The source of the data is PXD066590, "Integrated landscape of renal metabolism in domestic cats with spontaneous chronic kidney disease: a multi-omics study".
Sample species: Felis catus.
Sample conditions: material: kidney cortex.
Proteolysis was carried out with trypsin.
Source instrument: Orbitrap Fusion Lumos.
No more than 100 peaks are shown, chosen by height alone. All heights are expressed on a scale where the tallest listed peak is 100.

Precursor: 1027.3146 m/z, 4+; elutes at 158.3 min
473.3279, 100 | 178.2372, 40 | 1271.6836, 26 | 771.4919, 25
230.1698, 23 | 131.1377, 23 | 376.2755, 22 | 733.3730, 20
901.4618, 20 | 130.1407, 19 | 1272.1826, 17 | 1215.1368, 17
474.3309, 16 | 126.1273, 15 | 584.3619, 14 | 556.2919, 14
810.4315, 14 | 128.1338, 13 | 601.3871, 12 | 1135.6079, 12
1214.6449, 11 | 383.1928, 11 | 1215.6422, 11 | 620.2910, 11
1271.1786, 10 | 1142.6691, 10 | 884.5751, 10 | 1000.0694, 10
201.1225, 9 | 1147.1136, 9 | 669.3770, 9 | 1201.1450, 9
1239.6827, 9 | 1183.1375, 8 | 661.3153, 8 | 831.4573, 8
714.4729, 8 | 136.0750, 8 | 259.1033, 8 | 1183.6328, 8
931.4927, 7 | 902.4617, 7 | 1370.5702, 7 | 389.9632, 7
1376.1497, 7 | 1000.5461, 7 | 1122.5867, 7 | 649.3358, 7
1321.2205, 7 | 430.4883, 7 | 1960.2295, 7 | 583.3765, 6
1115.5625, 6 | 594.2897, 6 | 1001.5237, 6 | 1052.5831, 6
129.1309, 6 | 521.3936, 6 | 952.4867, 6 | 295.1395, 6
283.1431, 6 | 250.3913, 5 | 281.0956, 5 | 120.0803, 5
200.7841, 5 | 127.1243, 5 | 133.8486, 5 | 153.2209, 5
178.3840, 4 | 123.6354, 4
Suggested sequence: [+229.1629]-M[+15.9949]QDLPAVDLSLVNK[+229.1629]DENAIYFLGNSLGLQPK[+229.1629], 99%
Modifications: a TMT 6/10/11-plex tag on the N-terminus, oxidation on M1, a TMT 6/10/11-plex tag on K14 and a TMT 6/10/11-plex tag on K31 | Elemental formula: C176[13C]12H304N41[15N]3O55S | Calculated monoisotopic mass: 4105.2378 Da | Error: -2.1 ppm | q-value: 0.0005 | Protein: Kynureninase (KYNU, A0ABI7Z8V6) | Taxon: Felis catus | Measured neutral mass: 4105.229 Da
Peaks accounted for: y1 = 376.2755 | y2 = 473.3279 | y3 = 601.3871 | y4 = 714.4729 | y5 = 771.4919 | y6 = 884.5751 | y9 = 1142.6691 | b3 = 620.2910 | b4 = 733.3730 | b6 = 901.4618 | b8 = 1115.5625 | b14²⁺ = 1000.0694 | b18²⁺ = 1214.6449 | b19²⁺ = 1271.1786 | y3-H2O = 583.3765 | y3-NH3 = 584.3619 | b3-CH4SO = 556.2919 | b4-CH4SO = 669.3770 | internal-LS = 201.1225 | internal-GNS = 259.1033 | internal-PAVD = 383.1928 | immonium F = 120.0803 | immonium Y = 136.0750 | tag ion = 230.1698 | tag reporter = 126.1273 | tag reporter = 127.1243 | tag reporter = 128.1338 | tag reporter = 129.1309 | tag reporter = 130.1407 | tag reporter = 131.1377 | y2+i = 474.3309 | b6+i = 902.4617 | b18²⁺+i = 1215.1368 | b18²⁺+2i = 1215.6422 | b19²⁺+i = 1271.6836 | b19²⁺+2i = 1272.1826